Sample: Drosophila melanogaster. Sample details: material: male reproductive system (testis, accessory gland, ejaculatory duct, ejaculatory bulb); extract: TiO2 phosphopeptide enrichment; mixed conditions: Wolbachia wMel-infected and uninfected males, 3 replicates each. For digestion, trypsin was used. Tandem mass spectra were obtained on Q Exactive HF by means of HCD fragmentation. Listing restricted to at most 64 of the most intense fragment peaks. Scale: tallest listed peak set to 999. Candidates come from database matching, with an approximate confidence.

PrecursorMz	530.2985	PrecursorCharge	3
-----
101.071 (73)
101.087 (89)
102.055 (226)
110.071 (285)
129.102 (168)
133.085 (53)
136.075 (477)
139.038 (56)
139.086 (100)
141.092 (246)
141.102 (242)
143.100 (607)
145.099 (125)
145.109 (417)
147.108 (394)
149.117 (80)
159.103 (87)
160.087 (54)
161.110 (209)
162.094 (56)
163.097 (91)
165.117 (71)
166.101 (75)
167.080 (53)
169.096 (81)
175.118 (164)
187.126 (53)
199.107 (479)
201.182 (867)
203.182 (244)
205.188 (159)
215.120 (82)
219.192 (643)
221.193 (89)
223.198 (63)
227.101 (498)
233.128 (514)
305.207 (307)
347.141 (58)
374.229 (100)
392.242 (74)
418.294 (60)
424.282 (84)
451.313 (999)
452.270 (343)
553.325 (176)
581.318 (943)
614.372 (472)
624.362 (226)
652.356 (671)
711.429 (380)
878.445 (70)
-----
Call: [+304.2054]-FEAPEPYK[+304.2054], confident
Modified residues: an iTRAQ 8-plex tag on the N-terminus and an iTRAQ 8-plex tag on K8; Monoisotopic mass: 1587.8758 Da; Share of listed intensity explained: 41%; Backbone bonds with an ion: 6 of 7; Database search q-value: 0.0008; Precursor neutral mass: 1587.874 Da; Order not fixed by the main ion series: P4-E5
Interpreted peaks: 451.313 -> y1; 614.372 -> y2; 711.429 -> y3; 452.270 -> b1; 581.318 -> b2; 652.356 -> b3; 878.445 -> b5; 424.282 -> a1; 553.325 -> a2; 624.362 -> a3; 102.055 -> imm E; 136.075 -> imm Y; 305.207 -> intact tag